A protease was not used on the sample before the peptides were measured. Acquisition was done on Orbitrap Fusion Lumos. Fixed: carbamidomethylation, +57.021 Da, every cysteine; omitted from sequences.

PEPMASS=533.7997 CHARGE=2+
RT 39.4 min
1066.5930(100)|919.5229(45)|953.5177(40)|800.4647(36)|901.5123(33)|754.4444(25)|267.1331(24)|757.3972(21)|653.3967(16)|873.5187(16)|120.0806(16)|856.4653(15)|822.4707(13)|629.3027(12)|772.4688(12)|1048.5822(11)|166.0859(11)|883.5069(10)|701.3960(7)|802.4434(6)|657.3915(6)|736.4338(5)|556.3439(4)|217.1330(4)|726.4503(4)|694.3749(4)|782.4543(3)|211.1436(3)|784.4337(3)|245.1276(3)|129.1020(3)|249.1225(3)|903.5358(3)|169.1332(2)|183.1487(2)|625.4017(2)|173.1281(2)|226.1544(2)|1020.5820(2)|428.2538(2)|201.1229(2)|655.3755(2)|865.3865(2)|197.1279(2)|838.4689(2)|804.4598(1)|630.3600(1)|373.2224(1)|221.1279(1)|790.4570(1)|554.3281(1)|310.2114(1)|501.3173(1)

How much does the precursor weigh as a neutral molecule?
1065.585 Da, which is the difference m/z − 1.00728 multiplied by 2.

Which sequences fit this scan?
FPKKEAVTF (99%)

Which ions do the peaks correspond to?
120.0806: imm. F | 166.0859: y1 | 217.1330: a2 | 245.1276: b2 | 249.1225: y2-H2O | 267.1331: y2 | 373.2224: b3 | 501.3173: b4 | 554.3281: int. PKKEA | 630.3600: b5 | 653.3967: int. PKKEAV | 694.3749: y6 | 701.3960: b6 | 772.4688: a7 | 782.4543: b7-H2O | 800.4647: b7 | 804.4598: y7-H2O | 822.4707: y7 | 873.5187: a8 | 883.5069: b8-H2O | 901.5123: b8 | 919.5229: y8 | 1066.5930: precursor

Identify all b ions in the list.
b2, b3, b4, b5, b6, b7 and b8.

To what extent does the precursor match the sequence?
Calculated m/z: 533.8002; error: -1.0 ppm.

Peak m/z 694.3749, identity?
That's y6 at m/z 694.3749, in other words the last 6 residues (KEAVTF), charge 1+.

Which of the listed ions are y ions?
y1, y2, y6, y7 and y8.